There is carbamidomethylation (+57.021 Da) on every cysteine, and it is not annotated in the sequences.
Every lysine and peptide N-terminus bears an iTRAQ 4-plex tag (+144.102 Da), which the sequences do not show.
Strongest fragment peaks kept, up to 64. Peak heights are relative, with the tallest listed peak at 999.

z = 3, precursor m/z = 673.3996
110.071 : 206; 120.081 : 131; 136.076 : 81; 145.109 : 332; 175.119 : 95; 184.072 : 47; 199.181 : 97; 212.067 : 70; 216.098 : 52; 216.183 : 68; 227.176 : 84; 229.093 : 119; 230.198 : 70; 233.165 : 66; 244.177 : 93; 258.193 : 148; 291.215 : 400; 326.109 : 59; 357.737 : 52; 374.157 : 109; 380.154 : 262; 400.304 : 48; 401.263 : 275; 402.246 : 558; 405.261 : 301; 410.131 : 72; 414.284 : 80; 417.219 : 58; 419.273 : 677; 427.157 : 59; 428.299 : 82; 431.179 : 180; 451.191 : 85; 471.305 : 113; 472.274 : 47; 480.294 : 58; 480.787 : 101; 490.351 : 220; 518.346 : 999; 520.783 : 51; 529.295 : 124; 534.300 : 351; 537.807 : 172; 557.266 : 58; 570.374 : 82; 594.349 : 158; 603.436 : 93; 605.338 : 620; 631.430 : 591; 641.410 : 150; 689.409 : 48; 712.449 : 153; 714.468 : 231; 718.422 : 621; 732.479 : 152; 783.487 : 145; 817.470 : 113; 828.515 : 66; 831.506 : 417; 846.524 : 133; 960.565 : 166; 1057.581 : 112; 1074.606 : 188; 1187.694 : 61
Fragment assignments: immonium F (120.081), cleaved tag (145.109), int. LL-CO (199.181), int. TN (216.098), int. LL (227.176), int. NN (229.093), a1 (230.198), b1 (258.193), y1 (291.215), y2-H2O (401.263), y2-NH3 (402.246), b2 (405.261), y2 (419.273), a3 (490.351), b3 (518.346), y3 (534.300), a4 (603.436), y4 (605.338), b4 (631.430), b5-H2O (714.468), y5 (718.422), b5 (732.479), b6-H2O (828.515), y6 (831.506), b6 (846.524), b7 (960.565), b8-NH3 (1057.581), b8 (1074.606), b9 (1187.694)
Best candidate: IFLLTNNNLLLADQK
ID confidence: 99%
Competing matches: none close
Mods: only the fixed ones
Chemical formula: C87[13C]6H156N22[15N]2O25
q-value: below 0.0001
Protein match: Unconventional myosin-Ib (Myo1b, P46735)
Protein's organism: Mus musculus
Order not fixed by the main ion series: none

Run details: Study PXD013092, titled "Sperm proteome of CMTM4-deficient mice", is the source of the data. The analysed material came from Mus musculus. Recorded for this sample: material: sperm; itraq mix: Cmtm4 knockout and wild type. The protein sample was treated with trypsin for digestion. Spectra were acquired on Q Exactive.